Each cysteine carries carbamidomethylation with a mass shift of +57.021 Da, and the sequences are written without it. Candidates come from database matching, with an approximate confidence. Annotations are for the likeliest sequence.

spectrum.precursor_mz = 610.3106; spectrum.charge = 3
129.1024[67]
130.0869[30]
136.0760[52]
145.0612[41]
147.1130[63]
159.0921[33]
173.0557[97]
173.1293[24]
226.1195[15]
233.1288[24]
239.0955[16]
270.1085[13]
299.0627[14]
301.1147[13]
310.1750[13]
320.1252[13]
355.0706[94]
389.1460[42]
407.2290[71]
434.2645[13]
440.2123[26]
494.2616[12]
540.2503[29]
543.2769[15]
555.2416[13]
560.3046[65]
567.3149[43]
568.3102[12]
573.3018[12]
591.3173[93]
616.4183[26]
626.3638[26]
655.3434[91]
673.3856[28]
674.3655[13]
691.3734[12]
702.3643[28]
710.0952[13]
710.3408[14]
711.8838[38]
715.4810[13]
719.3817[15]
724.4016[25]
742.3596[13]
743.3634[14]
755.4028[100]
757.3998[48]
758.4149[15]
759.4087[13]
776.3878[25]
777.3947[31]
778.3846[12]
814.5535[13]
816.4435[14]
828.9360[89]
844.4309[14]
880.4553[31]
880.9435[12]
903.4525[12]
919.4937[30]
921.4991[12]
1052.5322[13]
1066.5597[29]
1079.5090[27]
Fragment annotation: 147.1130 -> y1+, 310.1750 -> y2+, 407.2290 -> y3+, 494.2616 -> y4+, 591.3173 -> y5+, 777.3947 -> y6+, 655.3434 -> y11++, 711.8838 -> y12++, 755.4028 -> y13++, 828.9360 -> y14++, 173.0557 -> b1+, 320.1252 -> b2+, 844.4309 -> b7+, 1052.5322 -> b9+, 129.1024 -> y1-H2O+, 130.0869 -> y1-NH3+, 573.3018 -> y5-H2O+, 389.1460 -> b3-H2O+, 145.0612 -> a1+, 136.0760 -> imm(Y), 159.0921 -> imm(W)
Proposed sequence: (+43.01)-EFSIPRAHAWPSPYK, probability 99%
Matched intensity: 51%
Bond coverage: 11 of 14
From protein: Retinoic acid-induced protein 3 (GPRC5A, Q8NFJ5)
Protein positions: 334-348
Order not fixed by the main ion series: P5-A7, H8-A9

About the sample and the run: The biological source of the sample is Homo sapiens. Sample details: strain: U2OS; treatment: hydroxyurea; time: 2 h; extract: His10-SUMO-2 conjugate purification (denaturing). The peptides result from digestion with trypsin. Ion dissociation was performed by HCD.